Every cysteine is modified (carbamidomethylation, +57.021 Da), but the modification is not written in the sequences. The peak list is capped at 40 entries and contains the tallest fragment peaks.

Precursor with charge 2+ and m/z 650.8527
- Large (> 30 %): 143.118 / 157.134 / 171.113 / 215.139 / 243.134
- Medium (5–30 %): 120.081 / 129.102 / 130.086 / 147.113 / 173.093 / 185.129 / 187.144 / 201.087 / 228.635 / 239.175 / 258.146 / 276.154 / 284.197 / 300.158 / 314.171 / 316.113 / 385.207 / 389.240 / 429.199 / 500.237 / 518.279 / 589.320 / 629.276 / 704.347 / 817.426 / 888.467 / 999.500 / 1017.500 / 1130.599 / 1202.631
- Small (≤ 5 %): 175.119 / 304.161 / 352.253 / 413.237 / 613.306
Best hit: VALEAIDAELEK
Confidence: very high, 99%
Chemical formula: C57H97N13O21
Error: -1.0 ppm
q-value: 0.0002
Precursor neutral mass: 1299.691 Da
Order not fixed by the main ion series: V1-A2
Identified fragments:
- 147.113: y_1
- 276.154: y_2
- 389.240: y_3
- 518.279: y_4
- 589.320: y_5
- 704.347: y_6
- 817.426: y_7
- 888.467: y_8
- 1017.500: y_9
- 1130.599: y_10
- 171.113: b_2
- 284.197: b_3
- 413.237: b_4
- 129.102: y_1-H2O
- 130.086: y_1-NH3
- 258.146: y_2-H2O
- 999.500: y_9-H2O
- 143.118: a_2
- 157.134: internal-AL-CO
- 173.093: internal-EA-CO
- 185.129: internal-AL
- 201.087: internal-EA
- 215.139: internal-LE-CO
- 243.134: internal-LE
- 300.158: internal-AID
- 314.171: internal-ALE
- 316.113: internal-DAE
- 385.207: internal-ALEA
- 429.199: internal-EAID

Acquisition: The digestion used trypsin. Note that the data were acquired on Q Exactive HF with HCD fragmentation.